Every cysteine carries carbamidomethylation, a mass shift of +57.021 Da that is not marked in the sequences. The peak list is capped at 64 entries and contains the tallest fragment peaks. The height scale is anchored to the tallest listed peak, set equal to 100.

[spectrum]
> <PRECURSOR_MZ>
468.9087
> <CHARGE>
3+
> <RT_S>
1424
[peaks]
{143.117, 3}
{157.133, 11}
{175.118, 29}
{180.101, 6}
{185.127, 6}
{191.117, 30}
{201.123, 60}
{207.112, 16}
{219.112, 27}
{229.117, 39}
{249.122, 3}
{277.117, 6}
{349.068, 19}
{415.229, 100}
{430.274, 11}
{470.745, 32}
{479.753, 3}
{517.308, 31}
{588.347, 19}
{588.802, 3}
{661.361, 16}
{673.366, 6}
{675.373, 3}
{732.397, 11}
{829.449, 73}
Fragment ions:
m/z 175.12: y1 +R
m/z 517.31: y4 +VKD
m/z 661.36: y6 +GS
m/z 732.40: y7 +A
m/z 829.45: y8 +P
m/z 415.23: y8^2
m/z 479.75: y9^2 +E
m/z 588.80: y11^2 +AF
m/z 229.12: b2 +VE
m/z 470.75: y9-H2O^2
m/z 201.12: a2
m/z 191.12: internal AF-CO
m/z 219.11: internal AF
m/z 249.12: internal FE-CO
m/z 277.12: internal FE
Candidates:
1) VEAFEPAGSVKDR (prob. 99%)
Molecular formula: C61H97N17O21
Calculated monoisotopic mass: 1403.7045 Da
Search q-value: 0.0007
Measured neutral mass: 1403.704 Da
Residues the ladder does not order: V1-E2, A3-F4, G8-S9, V10-D12

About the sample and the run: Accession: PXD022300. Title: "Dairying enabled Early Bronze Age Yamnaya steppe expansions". Experimental condition: organism: Homo sapiens; material: dental calculus (ancient). Cleaved with trypsin. Instrument: Q Exactive HF.